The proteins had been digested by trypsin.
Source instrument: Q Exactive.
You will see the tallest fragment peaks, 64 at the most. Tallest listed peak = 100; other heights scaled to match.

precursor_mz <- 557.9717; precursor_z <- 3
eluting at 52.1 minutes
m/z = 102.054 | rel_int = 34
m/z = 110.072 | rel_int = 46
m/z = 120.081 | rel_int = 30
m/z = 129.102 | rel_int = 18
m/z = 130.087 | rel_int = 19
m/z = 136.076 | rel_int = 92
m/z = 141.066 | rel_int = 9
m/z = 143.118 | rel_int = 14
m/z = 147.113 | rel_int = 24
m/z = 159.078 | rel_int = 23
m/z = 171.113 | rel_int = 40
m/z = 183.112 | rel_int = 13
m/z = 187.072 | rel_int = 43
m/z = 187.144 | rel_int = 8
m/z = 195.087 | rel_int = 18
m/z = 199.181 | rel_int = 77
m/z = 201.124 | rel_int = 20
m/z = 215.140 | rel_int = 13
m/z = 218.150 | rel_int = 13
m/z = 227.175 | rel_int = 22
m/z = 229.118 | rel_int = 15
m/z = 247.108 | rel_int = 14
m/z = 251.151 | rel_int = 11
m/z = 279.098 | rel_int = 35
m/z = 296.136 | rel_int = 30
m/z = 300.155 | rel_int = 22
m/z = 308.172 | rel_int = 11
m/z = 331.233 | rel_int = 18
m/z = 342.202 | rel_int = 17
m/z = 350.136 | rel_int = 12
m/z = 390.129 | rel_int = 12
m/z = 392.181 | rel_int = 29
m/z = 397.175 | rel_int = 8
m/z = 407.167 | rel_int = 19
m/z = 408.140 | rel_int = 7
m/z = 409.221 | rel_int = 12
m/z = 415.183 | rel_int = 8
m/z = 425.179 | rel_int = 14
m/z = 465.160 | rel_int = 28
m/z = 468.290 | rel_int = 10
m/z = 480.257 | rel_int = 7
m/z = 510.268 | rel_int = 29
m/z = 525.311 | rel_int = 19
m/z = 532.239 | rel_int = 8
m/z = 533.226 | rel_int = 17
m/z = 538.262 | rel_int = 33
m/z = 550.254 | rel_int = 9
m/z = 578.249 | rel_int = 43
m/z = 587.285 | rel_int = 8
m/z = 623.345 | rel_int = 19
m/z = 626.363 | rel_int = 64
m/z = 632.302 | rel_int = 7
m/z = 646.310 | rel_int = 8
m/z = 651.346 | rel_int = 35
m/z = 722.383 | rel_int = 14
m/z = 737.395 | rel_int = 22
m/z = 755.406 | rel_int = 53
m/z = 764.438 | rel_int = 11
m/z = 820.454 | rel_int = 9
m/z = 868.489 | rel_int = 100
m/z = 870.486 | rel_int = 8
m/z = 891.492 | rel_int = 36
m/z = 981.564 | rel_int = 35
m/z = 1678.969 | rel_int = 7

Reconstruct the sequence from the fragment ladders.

Precursor neutral mass is 1670.893 Da (m/z 557.9717, charge state 3+).

y ions: C-terminus first, starting mass water plus a proton (19.018):
y1 147.113: +128.095 = K
y2 218.150: +71.037 = A
y3 331.233: +113.083 = L/I
y4 468.290: +137.057 = H
y5 525.311: +57.021 = G
y6 626.363: +101.052 = T
y7 755.406: +129.043 = E
y8 868.489: +113.083 = L/I
y9 981.564: +113.075 = L/I
How far from the last y ion to MH+? 690.34 = an open gap

b-ion ladder, read starting at the N-terminus, from a single proton (1.007):
b2 171.113: +170.106 = a gap that may be A + V, or G + L/I (this step gives no order)
b3 300.155: +129.042 = E
b5 578.249: +278.094 = a gap that may be D + Y, or F + M, or M + M(+15.99) (this step gives no order)

From b 578.249, y 981.564 and the neutral mass: 113.09 = L/I

These steps get as far as {170.106}E{278.094}LLLETGHLAK, leaving the gaps open. Read L as L or I.

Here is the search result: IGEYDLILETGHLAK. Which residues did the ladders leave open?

170.106: IG, 170.106 by calculation
278.094: YD, 278.090 by calculation
Total: 1670.888 Da calculated, 1670.893 Da from the precursor.

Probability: 99%
Fragment annotation:
mz,ion
147.113,y1
218.150,y2
331.233,y3
468.290,y4
525.311,y5
626.363,y6
755.406,y7
868.489,y8
981.564,y9
171.113,b2
300.155,b3
578.249,b5
129.102,y1-H2O
130.087,y1-NH3
201.124,y2-NH3
737.395,y7-H2O
143.118,a2
550.254,a5
141.066,internal-TG-H2O
159.078,internal-TG
187.072,internal-GE
195.087,internal-GH
199.181,internal-LI-CO
227.175,internal-LI
229.118,internal-DL
251.151,internal-HL
279.098,internal-YD
296.136,internal-TGH
308.172,internal-GHL
342.202,internal-DLI
350.136,internal-GEY
390.129,internal-EYD-H2O
392.181,internal-YDL
408.140,internal-EYD
409.221,internal-TGHL
425.179,internal-ETGH
465.160,internal-GEYD
102.054,imm. E
110.072,imm. H
136.076,imm. Y